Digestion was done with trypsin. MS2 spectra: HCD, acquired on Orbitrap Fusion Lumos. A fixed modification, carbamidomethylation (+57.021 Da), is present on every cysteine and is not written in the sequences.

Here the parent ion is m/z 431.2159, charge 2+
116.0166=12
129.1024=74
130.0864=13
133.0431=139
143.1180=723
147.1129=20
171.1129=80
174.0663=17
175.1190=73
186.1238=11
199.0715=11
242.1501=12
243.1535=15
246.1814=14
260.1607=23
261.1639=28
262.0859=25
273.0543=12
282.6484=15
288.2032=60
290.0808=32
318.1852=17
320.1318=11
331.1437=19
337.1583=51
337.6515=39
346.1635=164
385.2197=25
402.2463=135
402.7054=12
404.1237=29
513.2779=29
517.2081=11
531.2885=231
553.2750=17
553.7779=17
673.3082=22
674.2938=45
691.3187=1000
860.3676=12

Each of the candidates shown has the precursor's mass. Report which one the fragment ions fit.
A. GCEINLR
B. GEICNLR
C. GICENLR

C, sequence GICENLR.

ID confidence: very strong, 99%
Labelled peaks:
m/z 133.0431: immonium C(cam)
m/z 143.1180: a2
m/z 171.1129: b2
m/z 175.1190: y1
m/z 262.0859: internal CE-CO
m/z 288.2032: y2
m/z 290.0808: internal CE
m/z 331.1437: b3
m/z 337.1583: y5-H2O++
m/z 337.6515: y5-NH3++
m/z 346.1635: y5++
m/z 385.2197: y3-NH3
m/z 402.2463: y3
m/z 402.7054: y6++
m/z 404.1237: internal CEN
m/z 513.2779: y4-H2O
m/z 517.2081: internal ICEN
m/z 531.2885: y4
m/z 673.3082: y5-H2O
m/z 674.2938: y5-NH3
m/z 691.3187: y5